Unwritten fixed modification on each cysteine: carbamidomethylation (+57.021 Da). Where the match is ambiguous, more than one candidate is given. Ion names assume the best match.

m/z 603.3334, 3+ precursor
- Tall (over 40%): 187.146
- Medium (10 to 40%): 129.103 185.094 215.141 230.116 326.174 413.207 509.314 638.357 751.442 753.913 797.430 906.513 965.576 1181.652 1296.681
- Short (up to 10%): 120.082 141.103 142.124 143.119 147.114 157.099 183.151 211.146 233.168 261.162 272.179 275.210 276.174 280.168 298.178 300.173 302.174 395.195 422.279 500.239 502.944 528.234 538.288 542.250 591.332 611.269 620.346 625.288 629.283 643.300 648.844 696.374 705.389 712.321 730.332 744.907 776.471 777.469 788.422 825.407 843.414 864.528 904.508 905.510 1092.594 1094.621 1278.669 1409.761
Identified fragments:
y1 +K 147.11
y2 +K 275.21
y3 +F 422.28
y4 +S 509.31
y5 +E 638.36
y6 +I 751.44
y7 +I 864.53
y8 +T 965.58
y9 +E 1094.62
y10 +S 1181.65
y10++ 591.33
y11 +D 1296.68
y11++ 648.84
y12 +L 1409.76
y12++ 705.39
y13++ +P 753.91
y13+++ 502.94
y14++ +S 797.43
b2 +TI 215.14
b3 +S 302.17
b8 843.41
y1-H2O 129.10
y5-H2O 620.35
y11-H2O 1278.67
y12-H2O++ 696.37
y13-H2O++ 744.91
y14-H2O++ 788.42
b8-H2O 825.41
a2 187.15
internal-SP-CO 157.10
internal-PL-CO 183.15
internal-SP 185.09
internal-PL 211.15
internal-FK 276.17
internal-ISP-H2O 280.17
internal-ISP 298.18
internal-PLD 326.17
internal-SPLD 413.21
internal-PLDSE 542.25
internal-PLDSET 643.30
Imm-F 120.08
Top candidate: TISPLDSETIIESFKK, probability 99%
PTMs: none
Molecular formula: C81H134N18O28
Calculated monoisotopic mass: 1806.9615 Da
Backbone bonds with an ion: 14 of 15
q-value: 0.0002
Observed mass: 1806.978 Da
Order taken from the database: T1-I2

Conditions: Cleaved with trypsin. For these measurements the instrument was Orbitrap Fusion Lumos and fragmentation was done by HCD.